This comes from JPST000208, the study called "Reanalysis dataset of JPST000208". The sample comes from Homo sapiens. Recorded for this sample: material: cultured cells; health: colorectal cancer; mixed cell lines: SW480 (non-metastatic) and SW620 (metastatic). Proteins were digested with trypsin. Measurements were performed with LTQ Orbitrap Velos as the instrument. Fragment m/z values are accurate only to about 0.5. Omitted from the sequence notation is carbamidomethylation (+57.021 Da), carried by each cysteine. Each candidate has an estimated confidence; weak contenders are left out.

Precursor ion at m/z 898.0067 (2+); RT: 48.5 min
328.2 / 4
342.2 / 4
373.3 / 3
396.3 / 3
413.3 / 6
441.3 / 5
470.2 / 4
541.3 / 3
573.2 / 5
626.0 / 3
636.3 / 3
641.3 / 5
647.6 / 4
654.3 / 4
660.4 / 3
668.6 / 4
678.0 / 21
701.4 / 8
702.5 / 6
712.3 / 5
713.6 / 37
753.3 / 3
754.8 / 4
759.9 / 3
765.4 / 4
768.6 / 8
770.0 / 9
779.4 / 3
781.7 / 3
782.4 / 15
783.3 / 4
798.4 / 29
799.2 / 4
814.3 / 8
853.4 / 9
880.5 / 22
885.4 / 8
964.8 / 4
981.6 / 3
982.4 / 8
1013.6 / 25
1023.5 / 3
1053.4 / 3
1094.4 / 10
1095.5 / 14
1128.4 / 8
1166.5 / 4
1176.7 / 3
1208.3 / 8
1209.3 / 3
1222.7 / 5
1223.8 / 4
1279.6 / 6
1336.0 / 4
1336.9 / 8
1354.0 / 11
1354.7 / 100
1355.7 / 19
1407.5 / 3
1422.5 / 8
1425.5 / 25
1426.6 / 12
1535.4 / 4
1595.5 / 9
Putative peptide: AQGIAPEDKAIQAELLK (99%)
Modifications: none
Explained intensity: 64%
Bonds covered: 11 of 16
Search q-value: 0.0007
Residues whose order the peaks leave open: A1-Q2, P6-E7, A13-E14, L15-K17
Labelled peaks: 573.2 y5, 701.4 y6, 814.3 y7, 885.4 y8, 1013.6 y9, 1128.4 y10, 1354.7 y12, 678.0 y12++, 1425.5 y13, 713.6 y13++, 770.0 y14++, 1595.5 y15, 798.4 y15++, 782.4 b8, 1094.4 b11, 1222.7 b12, 1422.5 b14, 853.4 y16-H2O++, 783.3 b8 M+1, 1223.8 b12 M+1, 1355.7 y12 M+1, 1426.6 y13 M+1